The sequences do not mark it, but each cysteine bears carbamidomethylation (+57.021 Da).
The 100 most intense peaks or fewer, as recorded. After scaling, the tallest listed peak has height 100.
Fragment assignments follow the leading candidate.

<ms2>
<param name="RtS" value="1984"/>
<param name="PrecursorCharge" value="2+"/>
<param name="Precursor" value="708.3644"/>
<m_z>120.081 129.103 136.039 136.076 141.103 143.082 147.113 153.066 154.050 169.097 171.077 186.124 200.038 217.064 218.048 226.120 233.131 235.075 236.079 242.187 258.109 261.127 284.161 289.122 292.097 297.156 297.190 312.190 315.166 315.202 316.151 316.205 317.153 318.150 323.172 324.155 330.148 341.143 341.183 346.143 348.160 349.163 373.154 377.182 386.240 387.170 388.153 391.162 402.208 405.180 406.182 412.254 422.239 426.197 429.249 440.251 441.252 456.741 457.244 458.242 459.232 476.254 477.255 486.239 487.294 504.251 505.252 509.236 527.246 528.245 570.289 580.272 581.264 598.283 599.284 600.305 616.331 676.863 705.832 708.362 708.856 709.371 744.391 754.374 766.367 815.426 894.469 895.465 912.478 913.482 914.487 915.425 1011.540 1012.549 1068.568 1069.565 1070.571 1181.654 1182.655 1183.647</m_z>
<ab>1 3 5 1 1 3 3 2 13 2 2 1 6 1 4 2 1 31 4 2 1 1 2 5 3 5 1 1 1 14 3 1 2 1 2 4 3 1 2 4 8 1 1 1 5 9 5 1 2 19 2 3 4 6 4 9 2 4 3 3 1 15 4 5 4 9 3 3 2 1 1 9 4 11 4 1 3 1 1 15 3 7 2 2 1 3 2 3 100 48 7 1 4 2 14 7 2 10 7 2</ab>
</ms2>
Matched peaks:
147.113,y1 +K
315.202,y3 +PA
386.240,y4 +A
616.331,y6 +ET
744.391,y7 +Q
815.426,y8 +A
912.478,y9 +P
456.741,y9^2
1011.540,y10 +V
1068.568,y11 +G
1181.654,y12 +L
235.075,b2 +SM(ox)
348.160,b3 +L
405.180,b4 +G
504.251,b5 +V
129.103,y1-H2O
297.190,y3-H2O
894.469,y9-H2O
171.077,b2-CH4SO
217.064,b2-H2O
284.161,b3-CH4SO
330.148,b3-H2O
341.183,b4-CH4SO
387.170,b4-H2O
440.251,b5-CH4SO
486.239,b5-H2O
476.254,a5
708.362,precursor^2
141.103,int PA-CO
169.097,int PA
233.131,int M(ox)L-CO
258.109,int QE
261.127,int M(ox)L
297.156,int PAQ
318.150,int M(ox)LG
426.197,int PAQE
527.246,int PAQET
598.283,int PAQETA
236.079,b2 13C
316.205,y3 13C
349.163,b3 13C
406.182,b4 13C
441.252,b5-CH4SO 13C
457.244,y9^2 13C
477.255,a5 13C
505.252,b5 13C
528.245,int PAQET 13C
599.284,int PAQETA 13C
913.482,y9 13C
914.487,y9 13C2
1012.549,y10 13C
1069.565,y11 13C
1070.571,y11 13C2
1182.655,y12 13C
Candidate: SM(ox)LGVPAQETAPAK
Reliability: secure, 99%
Mods: oxidation on M2
Chemical formula: C60H102N16O21S
Matched intensity: 77%
Source protein: Thiamine-triphosphatase (THTPA, Q9BU02)
Location: 180-193
Species: Homo sapiens
Order not fixed by the main ion series: S1-M2, E9-T10, P12-A13

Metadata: Sample origin: Homo sapiens. The experiment used HCD for fragmentation.